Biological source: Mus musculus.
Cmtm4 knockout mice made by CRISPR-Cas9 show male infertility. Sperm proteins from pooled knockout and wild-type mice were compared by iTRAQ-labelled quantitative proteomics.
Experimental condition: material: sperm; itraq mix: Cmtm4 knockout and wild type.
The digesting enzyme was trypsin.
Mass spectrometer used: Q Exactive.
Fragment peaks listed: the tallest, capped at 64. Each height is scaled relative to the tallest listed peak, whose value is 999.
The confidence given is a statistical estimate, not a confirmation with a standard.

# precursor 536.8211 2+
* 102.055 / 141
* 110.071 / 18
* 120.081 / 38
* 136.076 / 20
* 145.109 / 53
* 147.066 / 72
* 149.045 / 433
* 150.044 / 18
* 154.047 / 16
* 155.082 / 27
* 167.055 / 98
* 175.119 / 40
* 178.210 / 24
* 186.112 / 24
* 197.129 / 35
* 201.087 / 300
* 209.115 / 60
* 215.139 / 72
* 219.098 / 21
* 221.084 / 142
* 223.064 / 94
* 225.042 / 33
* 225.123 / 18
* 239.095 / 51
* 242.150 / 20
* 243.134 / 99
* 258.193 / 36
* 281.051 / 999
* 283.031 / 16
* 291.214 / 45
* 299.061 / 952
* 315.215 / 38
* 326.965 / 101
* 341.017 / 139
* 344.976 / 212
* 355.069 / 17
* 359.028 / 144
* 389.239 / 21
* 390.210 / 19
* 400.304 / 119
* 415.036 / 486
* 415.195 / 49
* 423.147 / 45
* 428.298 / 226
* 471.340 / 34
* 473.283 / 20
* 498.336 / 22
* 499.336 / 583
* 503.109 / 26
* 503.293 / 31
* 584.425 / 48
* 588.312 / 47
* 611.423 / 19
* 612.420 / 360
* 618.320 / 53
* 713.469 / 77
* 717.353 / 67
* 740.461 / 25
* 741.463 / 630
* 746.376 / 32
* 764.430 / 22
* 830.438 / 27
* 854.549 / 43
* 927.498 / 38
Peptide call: (+144.10)-LGLALELEA (99%)
Backbone bonds with an ion: 7 of 8
From protein: Non-selective voltage-gated ion channel VDAC2 (Vdac2, Q60930)
Position in protein: 287-295
Peaks accounted for:
y2: 219.098
b1: 258.193
b2: 315.215
b3: 428.298
b4: 499.336
b5: 612.420
b6: 741.463
b7: 854.549
y2-H2O: 201.087
a3: 400.304
a4: 471.340
a5: 584.425
a6: 713.469
internal-GLA: 242.150
immonium E: 102.055
tag ion: 145.109